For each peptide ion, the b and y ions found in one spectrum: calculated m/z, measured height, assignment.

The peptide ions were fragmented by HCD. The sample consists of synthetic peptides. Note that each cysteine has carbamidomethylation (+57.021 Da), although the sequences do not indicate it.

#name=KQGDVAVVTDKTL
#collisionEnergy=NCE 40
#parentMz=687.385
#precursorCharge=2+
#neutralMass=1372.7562
1. 132.102 <18> (y1)
2. 233.150 <52> (y2)
3. 257.161 <27> (b2)
4. 314.182 <14> (b3)
5. 361.245 <32> (y3)
6. 429.209 <46> (b4)
7. 476.271 <10> (y4)
8. 528.278 <38> (b5)
9. 559.309 <7> (y11²⁺)
10. 571.314 <17> (b11²⁺)
11. 577.319 <16> (y5)
12. 599.315 <72> (b6)
13. 676.388 <10> (y6)
14. 698.383 <100> (b7)
15. 797.452 <32> (b8)
16. 898.499 <10> (b9)
17. 1013.526 <19> (b10)

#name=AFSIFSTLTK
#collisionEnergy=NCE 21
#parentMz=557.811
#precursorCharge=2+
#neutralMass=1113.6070
1. 147.113 <3> (y1)
2. 219.113 <47> (b2)
3. 248.160 <4> (y2)
4. 306.145 <18> (b3)
5. 348.700 <1> (y6²⁺)
6. 361.245 <1> (y3)
7. 405.242 <1> (y7²⁺)
8. 419.229 <6> (b4)
9. 448.758 <6> (y8²⁺)
10. 462.292 <4> (y4)
11. 522.292 <7> (y9²⁺)
12. 566.297 <2> (b5)
13. 653.329 <1> (b6)
14. 696.393 <64> (y6)
15. 809.477 <18> (y7)
16. 867.461 <1> (b8)
17. 896.509 <100> (y8)
18. 968.509 <1> (b9)
19. 1043.577 <1> (y9)

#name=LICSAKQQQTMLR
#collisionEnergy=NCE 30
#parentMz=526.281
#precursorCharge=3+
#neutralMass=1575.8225
1. 175.119 <11> (y1)
2. 227.175 <14> (b2)
3. 288.203 <4> (y2)
4. 419.243 <4> (y3)
5. 516.785 <9> (y8²⁺)
6. 520.291 <11> (y4)
7. 552.303 <10> (y9²⁺)
8. 595.819 <17> (y10²⁺)
9. 648.350 <8> (y5)
10. 675.834 <100> (y11²⁺)
11. 732.377 <15> (y12²⁺)
12. 776.408 <12> (y6)
13. 904.467 <18> (y7)
14. 1032.562 <5> (y8)
15. 1103.599 <2> (y9)

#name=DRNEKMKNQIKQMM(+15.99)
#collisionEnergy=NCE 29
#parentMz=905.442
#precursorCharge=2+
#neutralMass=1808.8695
1. 166.053 <8> (y1)
2. 297.094 <12> (y2)
3. 425.152 <27> (y3)
4. 515.221 <22> (b4)
5. 553.247 <55> (y4)
6. 629.322 <35> (b10²⁺)
7. 643.316 <22> (b5)
8. 666.331 <17> (y5)
9. 693.370 <55> (b11²⁺)
10. 757.399 <83> (b12²⁺)
11. 774.356 <23> (b6)
12. 794.390 <14> (y6)
13. 822.919 <94> (b13²⁺)
14. 847.929 <100> (y13²⁺)
15. 902.451 <24> (b7)
16. 908.433 <10> (y7)
17. 1036.528 <12> (y8)
18. 1144.553 <19> (b9)
19. 1167.568 <12> (y9)
20. 1257.637 <33> (b10)
21. 1385.732 <30> (b11)

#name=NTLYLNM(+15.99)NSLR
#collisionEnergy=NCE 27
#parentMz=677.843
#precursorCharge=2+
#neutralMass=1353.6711
1. 175.119 <7> (y1)
2. 216.098 <51> (b2)
3. 288.203 <4> (y2)
4. 329.182 <40> (b3)
5. 375.235 <5> (y3)
6. 375.682 <1> (y6²⁺)
7. 432.224 <6> (y7²⁺)
8. 489.278 <9> (y4)
9. 492.245 <15> (b4)
10. 513.755 <10> (y8²⁺)
11. 570.298 <14> (y9²⁺)
12. 605.329 <3> (b5)
13. 620.821 <2> (y10²⁺)
14. 636.313 <10> (y5)
15. 750.356 <57> (y6)
16. 863.440 <73> (y7)
17. 866.408 <1> (b7)
18. 1026.504 <100> (y8)
19. 1139.588 <30> (y9)
20. 1240.635 <1> (y10)

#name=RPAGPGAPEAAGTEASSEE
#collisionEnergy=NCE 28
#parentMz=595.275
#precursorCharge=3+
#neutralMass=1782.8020
1. 148.060 <100> (y1)
2. 254.161 <3> (b2)
3. 277.103 <11> (y2)
4. 304.169 <13> (b7²⁺)
5. 352.696 <9> (b8²⁺)
6. 364.135 <5> (y3)
7. 382.220 <4> (b4)
8. 417.217 <19> (b9²⁺)
9. 451.167 <5> (y4)
10. 452.735 <34> (b10²⁺)
11. 488.254 <19> (b11²⁺)
12. 516.765 <12> (b12²⁺)
13. 536.294 <9> (b6)
14. 567.289 <17> (b13²⁺)
15. 607.331 <89> (b7)
16. 631.810 <23> (b14²⁺)
17. 667.328 <19> (b15²⁺)
18. 710.844 <7> (b16²⁺)
19. 833.426 <21> (b9)
20. 904.464 <17> (b10)
21. 975.501 <13> (b11)
22. 1032.522 <8> (b12)
23. 1133.570 <4> (b13)

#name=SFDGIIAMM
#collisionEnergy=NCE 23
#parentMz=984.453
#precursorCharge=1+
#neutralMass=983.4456
1. 235.108 <1> (b2)
2. 281.099 <10> (y2)
3. 350.135 <3> (b3)
4. 352.136 <3> (y3)
5. 407.156 <14> (b4)
6. 465.220 <31> (y4)
7. 520.240 <62> (b5)
8. 578.304 <2> (y5)
9. 633.324 <63> (b6)
10. 635.326 <2> (y6)
11. 704.361 <100> (b7)
12. 750.352 <4> (y7)
13. 835.402 <62> (b8)

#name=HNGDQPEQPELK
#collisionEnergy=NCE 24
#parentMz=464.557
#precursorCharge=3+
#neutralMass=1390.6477
1. 147.113 <16> (y1)
2. 243.650 <10> (y4²⁺)
3. 252.109 <5> (b2)
4. 260.197 <21> (y2)
5. 276.612 <6> (b5²⁺)
6. 309.131 <4> (b3)
7. 325.138 <3> (b6²⁺)
8. 389.659 <5> (b7²⁺)
9. 420.727 <59> (y7²⁺)
10. 424.158 <37> (b4)
11. 486.292 <62> (y4)
12. 552.216 <100> (b5)
13. 614.351 <25> (y5)
14. 743.393 <16> (y6)
15. 778.311 <5> (b7)
16. 840.446 <43> (y7)

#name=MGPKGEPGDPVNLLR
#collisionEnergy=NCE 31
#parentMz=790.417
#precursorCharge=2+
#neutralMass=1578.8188
1. 175.119 <31> (y1)
2. 286.122 <5> (b3)
3. 414.217 <12> (b4)
4. 471.238 <12> (b5)
5. 600.281 <59> (b6)
6. 696.386 <29> (y13²⁺)
7. 711.451 <95> (y6)
8. 724.896 <35> (y14²⁺)
9. 754.355 <4> (b8)
10. 869.382 <46> (b9)
11. 883.500 <5> (y8)
12. 980.552 <100> (y9)
13. 1109.595 <12> (y10)
14. 1166.616 <48> (y11)